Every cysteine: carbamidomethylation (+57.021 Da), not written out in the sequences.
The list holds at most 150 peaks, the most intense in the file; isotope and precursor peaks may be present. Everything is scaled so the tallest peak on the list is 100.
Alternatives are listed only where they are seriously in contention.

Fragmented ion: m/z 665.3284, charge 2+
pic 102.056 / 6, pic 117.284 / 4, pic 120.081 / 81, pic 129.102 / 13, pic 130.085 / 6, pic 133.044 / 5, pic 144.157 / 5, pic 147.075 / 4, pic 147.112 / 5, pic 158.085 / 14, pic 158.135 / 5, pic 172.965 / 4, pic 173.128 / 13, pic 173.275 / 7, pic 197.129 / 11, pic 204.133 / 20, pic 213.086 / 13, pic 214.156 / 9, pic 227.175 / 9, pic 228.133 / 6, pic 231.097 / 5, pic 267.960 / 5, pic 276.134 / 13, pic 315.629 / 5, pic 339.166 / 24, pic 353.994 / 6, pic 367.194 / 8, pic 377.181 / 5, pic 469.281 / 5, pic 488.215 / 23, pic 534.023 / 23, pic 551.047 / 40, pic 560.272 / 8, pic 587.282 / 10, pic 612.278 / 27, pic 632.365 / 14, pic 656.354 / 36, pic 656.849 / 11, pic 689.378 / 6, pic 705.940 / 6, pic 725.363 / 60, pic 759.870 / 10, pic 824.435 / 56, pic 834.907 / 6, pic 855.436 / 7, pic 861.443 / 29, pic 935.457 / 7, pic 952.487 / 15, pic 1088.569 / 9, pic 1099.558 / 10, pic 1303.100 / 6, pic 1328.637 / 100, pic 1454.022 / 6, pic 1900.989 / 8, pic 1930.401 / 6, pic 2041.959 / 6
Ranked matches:
1. ETFQVLNMYGK, high
Molecular formula: C60H92N14O18S
Matched intensity: 45%
From protein: Transcription elongation factor SPT5 (SUPT5H, O00267)
Species: Homo sapiens
Neutral mass: 1328.642 Da
Fragment matches:
a1: 102.056
immonium F: 120.081
y1-H2O: 129.102
y1-NH3: 130.085
y1: 147.112
y2: 204.133
b2-H2O: 213.086
int QV: 228.133
b2: 231.097
int FQ: 276.134
y3: 367.194
int TFQ: 377.181
b4-H2O: 488.215
b5-H2O: 587.282
y5: 612.278
y6: 725.363
y7: 824.435
y8-NH3: 935.457
y8: 952.487
y9: 1099.558

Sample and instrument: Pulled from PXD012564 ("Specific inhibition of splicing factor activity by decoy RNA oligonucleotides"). Source organism: Homo sapiens. Sample conditions: strain: HEK293; material: nuclear extract; extract: biotinylated RNA oligonucleotide pull-down. The proteins had been digested by trypsin. Spectrometer: Q Exactive. These are deconvoluted peaks, so an ion of higher charge, the precursor included, can appear at its 1+ m/z.